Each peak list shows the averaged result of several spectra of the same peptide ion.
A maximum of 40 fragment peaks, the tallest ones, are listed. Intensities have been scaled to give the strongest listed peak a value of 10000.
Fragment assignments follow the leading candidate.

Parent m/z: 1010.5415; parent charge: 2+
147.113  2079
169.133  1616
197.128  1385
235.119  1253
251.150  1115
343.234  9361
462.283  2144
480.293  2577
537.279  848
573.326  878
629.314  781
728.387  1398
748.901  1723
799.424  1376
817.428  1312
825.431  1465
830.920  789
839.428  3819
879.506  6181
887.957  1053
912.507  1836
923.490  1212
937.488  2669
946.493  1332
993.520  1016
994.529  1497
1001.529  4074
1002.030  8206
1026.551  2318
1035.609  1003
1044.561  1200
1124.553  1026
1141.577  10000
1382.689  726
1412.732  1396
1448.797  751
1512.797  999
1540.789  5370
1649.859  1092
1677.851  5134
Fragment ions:
y1 +K: 147.113
y3 +PV: 343.234
y4 +H: 480.293
y8: 879.506
y9 +N[Deamidated]: 994.529
b5: 629.314
b6 +V: 728.387
b7 +A: 799.424
b8 +L: 912.507
b9 +N: 1026.551
b10 +N[Deamidated]: 1141.577
b13 +GTL: 1412.732
b14 +Q: 1540.789
b15 +H: 1677.851
b15^2: 839.428
b16^2 +P: 887.957
b17^2 +V: 937.488
y4-H2O: 462.283
y17-H2O^2: 923.490
b10-NH3: 1124.553
b15-NH3^2: 830.920
a14: 1512.797
a15: 1649.859
precursor-H2O^2: 1001.529
precursor-NH3^2: 1002.030
internal PV-CO: 169.133
internal PV: 197.128
internal HP: 235.119
Leading candidate: RNMINVALNN[Deamidated]GTLQHPVK
Est. probability: 0.99
Not ruled out: n/a
Calculated monoisotopic mass: 2019.0684 Da
Matched intensity: 86%
Protein match: Small ribosomal subunit protein uS5 (rpsE, P0A7W1)
Protein positions: 69-86
Species: Escherichia coli
Residues whose order the peaks leave open: R1-N5, G11-L13

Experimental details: Taxon: Escherichia coli. Fragmentation was carried out by HCD.